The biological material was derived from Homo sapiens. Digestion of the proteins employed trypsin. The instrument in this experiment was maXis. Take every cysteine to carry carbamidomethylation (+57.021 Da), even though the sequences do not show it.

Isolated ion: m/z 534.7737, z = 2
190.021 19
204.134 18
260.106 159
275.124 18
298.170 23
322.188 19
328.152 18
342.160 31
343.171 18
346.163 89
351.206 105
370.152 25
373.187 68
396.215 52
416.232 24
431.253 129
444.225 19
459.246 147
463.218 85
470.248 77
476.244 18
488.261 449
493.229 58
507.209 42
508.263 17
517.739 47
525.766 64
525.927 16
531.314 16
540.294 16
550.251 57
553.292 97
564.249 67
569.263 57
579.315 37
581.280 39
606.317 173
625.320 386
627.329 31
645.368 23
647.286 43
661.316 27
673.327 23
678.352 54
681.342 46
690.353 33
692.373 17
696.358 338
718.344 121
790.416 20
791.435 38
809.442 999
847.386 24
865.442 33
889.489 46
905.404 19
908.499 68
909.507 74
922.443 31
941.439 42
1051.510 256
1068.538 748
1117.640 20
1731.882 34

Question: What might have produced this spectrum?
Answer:
1. CVLAHHFGK [99%]

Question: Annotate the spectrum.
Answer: y2 at 204.134, b2 at 260.106, int(HH) at 275.124, int(LAH) at 322.188, int(AHH) at 346.163, y3 at 351.206, b3 at 373.187, a4 at 416.232, b4 at 444.225, int(LAHH) at 459.246, y4-H2O at 470.248, y4 at 488.261, int(AHHF) at 493.229, precursor-H2O++ at 525.766, a5 at 553.292, b5 at 581.280, y5 at 625.320, a6 at 690.353, y6 at 696.358, b6 at 718.344, y7 at 809.442, y8 at 908.499, y8 M+1 at 909.507, b8 at 922.443, precursor at 1068.538

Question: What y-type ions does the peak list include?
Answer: y2, y3, y4, y5, y6, y7 and y8.

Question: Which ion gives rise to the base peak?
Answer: The m/z 809.442 peak is y7, meaning the last 7 residues (LAHHFGK), charge 1+.

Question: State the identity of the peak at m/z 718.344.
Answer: The signal at m/z 718.344 is annotated b6: the first 6 residues (CVLAHH), charge 1+.

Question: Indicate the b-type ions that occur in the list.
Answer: b2, b3, b4, b5, b6 and b8.